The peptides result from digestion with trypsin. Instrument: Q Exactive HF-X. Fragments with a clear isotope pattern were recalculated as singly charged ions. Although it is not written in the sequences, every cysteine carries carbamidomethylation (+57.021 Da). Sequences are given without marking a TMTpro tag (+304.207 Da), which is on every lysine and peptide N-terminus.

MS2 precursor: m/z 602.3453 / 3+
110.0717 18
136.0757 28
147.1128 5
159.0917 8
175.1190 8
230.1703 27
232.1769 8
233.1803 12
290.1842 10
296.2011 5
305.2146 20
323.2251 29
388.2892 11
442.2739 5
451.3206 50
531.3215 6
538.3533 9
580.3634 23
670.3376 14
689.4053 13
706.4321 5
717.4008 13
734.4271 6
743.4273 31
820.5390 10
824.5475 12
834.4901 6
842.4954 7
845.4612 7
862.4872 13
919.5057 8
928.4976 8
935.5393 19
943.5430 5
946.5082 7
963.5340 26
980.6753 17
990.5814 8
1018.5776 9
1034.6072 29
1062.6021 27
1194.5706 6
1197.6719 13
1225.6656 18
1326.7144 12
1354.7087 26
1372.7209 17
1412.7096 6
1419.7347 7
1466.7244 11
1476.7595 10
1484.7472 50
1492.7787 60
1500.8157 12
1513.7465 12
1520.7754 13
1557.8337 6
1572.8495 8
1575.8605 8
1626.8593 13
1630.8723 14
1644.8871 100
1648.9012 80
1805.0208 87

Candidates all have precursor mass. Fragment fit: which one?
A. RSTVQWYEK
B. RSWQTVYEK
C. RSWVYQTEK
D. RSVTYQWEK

Candidate B.

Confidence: confident, 99%
Fragment assignments: y1 451.3206; y2 580.3634; y3 743.4273; y4 842.4954; y5 943.5430; b3 734.4271; b4 862.4872; b5 963.5340; b6 1062.6021; b7 1225.6656; b8 1354.7087; y8-H2O 1326.7144; b2-NH3 531.3215; b3-NH3 717.4008; b4-NH3 845.4612; b5-NH3 946.5082; a3 706.4321; a4 834.4901; a5 935.5393; a6 1034.6072; a7 1197.6719; parent 1805.0208; immonium Y 136.0757; immonium W 159.0917; tag ion 305.2146